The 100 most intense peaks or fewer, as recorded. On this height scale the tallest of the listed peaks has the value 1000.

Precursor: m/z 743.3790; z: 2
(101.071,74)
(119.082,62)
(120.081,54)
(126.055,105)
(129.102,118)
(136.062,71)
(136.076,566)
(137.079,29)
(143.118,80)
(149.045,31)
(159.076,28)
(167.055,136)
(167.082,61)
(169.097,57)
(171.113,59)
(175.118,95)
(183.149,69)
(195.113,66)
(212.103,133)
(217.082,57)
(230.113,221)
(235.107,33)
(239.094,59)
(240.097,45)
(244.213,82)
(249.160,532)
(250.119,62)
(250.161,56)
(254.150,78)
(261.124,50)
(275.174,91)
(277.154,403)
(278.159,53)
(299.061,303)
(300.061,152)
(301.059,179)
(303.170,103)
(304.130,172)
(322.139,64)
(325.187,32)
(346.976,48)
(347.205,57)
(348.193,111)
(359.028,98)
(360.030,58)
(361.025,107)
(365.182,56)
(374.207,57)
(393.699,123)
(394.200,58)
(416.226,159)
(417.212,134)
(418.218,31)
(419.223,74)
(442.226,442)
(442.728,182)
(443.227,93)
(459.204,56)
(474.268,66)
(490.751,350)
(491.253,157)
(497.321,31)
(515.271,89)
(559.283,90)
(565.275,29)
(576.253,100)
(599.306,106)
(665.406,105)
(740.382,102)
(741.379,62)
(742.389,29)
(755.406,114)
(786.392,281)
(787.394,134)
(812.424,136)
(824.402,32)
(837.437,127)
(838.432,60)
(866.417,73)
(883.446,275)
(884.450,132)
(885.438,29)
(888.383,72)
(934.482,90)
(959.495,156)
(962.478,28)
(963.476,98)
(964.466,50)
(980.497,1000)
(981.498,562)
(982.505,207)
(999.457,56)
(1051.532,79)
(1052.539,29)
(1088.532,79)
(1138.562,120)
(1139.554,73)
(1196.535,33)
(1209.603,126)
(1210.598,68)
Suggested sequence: YLASAPPPLC(+57.02)PSGR (confidence 0.99)
Mods: carbamidomethylation on C10 | Elemental formula: C66H104N18O19S | Calculated mass: 1484.7446 Da | Protein: 5'-3' exonuclease PLD3 (PLD3, Q8IV08) | Position in protein: 291-304
Fragment assignments: 136.076 Y immonium; 137.079 Y immonium isotope; 159.076 int(AS); 169.097 int(AP); 175.118 y1; 195.113 int(PP); 212.103 int(ASA-H2O); 230.113 int(ASA); 249.160 a2; 250.161 a2 isotope; 277.154 b2; 278.159 b2 isotope; 348.193 b3; 393.699 y7++; 394.200 y7++ isotope; 416.226 y4; 417.212 b4-H2O; 418.218 b4-H2O isotope; 442.226 y8++; 442.728 y8++ isotope; 443.227 y8++ 2nd isotope; 490.751 y9++; 491.253 y9++ isotope; 576.253 y5; 786.392 y7; 787.394 y7 isotope; 866.417 y8-NH3; 883.446 y8; 884.450 y8 isotope; 962.478 y9-H2O; 963.476 y9-NH3; 980.497 y9; 981.498 y9 isotope; 982.505 y9 2nd isotope; 1051.532 y10; 1052.539 y10 isotope; 1138.562 y11; 1209.603 y12; 1210.598 y12 isotope

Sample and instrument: Material from Homo sapiens was analysed. Sample details: material: primary macrophages; treatment: uninfected; time: 6 h; extract: phosphopeptide enrichment (iron affinity); method: Q Exactive positive DDA top10 HCD, 110 min gradient. Fragmentation was carried out by HCD.